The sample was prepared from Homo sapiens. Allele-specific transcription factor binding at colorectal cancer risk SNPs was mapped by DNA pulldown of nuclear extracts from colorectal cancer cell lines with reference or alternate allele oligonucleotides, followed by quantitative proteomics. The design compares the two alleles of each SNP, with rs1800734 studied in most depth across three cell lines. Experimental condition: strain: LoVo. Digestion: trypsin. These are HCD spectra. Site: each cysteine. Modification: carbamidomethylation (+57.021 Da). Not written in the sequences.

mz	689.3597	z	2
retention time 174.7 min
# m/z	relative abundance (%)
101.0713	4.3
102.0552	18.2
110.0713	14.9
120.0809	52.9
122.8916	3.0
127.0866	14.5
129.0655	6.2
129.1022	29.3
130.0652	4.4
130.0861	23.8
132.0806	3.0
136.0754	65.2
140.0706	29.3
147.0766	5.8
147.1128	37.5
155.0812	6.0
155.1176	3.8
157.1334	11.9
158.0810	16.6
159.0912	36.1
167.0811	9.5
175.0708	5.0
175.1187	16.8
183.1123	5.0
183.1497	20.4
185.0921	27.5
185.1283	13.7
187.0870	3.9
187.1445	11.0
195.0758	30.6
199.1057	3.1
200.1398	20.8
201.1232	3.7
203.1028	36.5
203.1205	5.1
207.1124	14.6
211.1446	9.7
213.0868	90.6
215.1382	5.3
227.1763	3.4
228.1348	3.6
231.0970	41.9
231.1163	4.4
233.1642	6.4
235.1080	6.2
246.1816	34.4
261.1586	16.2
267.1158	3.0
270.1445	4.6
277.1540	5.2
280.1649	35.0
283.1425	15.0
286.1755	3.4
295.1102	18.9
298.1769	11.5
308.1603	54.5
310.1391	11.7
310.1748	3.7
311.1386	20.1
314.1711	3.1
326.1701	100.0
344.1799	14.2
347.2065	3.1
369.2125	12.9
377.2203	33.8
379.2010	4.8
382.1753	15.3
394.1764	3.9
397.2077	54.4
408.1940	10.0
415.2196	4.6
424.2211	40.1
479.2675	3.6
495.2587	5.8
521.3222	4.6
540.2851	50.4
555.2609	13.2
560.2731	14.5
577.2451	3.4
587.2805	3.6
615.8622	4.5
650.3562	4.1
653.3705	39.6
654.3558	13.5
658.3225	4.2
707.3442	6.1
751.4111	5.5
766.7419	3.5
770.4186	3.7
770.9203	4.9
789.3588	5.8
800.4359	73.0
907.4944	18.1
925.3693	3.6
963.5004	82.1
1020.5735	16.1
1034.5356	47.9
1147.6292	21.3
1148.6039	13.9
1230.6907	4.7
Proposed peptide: ETLAYFIYMVK, confident
PTMs: none
Formula: C67H100N12O17S
Calculated mass: 1376.7050 Da
Cleavages seen: 9 of 10
Source protein: Histone deacetylase complex subunit SAP30L (SAP30L, Q9HAJ7)
Residues: 156-166
Protein's organism: Homo sapiens
Measured neutral mass: 1376.705 Da
Stretches of unproven order: E1-T2
Annotation: b3-H2O (326.1701); b2-H2O (213.0868); y7 (963.5004); y6 (800.4359); imm Y (136.0754); b4-H2O (397.2077); imm F (120.0809); y4 (540.2851); y8 (1034.5356); b2 (231.0970); int(YFI) (424.2211); y5 (653.3705); y1 (147.1128); a2 (203.1028); y2 (246.1816); y3 (377.2203); y1-H2O (129.1022); y1-NH3 (130.0861); y9 (1147.6292); int(YF) (311.1386); int(YM) (295.1102); a1 (102.0552); int(FI) (261.1586); int(AYF) (382.1753); int(YF-CO) (283.1425); int(AY-CO) (207.1124); b5-H2O (560.2731); b3 (344.1799); int(LA) (185.1283); int(FIYM) (555.2609); int(LA-CO) (157.1334); int(TL-CO) (187.1445); int(IYM) (408.1940); int(FI-CO) (233.1642); int(AY) (235.1080); b6-H2O (707.3442); int(LAYF) (495.2587); int(TL) (215.1382); int(IY) (277.1540); int(MV-CO) (203.1205); b4 (415.2196); int(MV) (231.1163); int(YMV) (394.1764); int(TLA) (286.1755); int(YM-CO) (267.1158)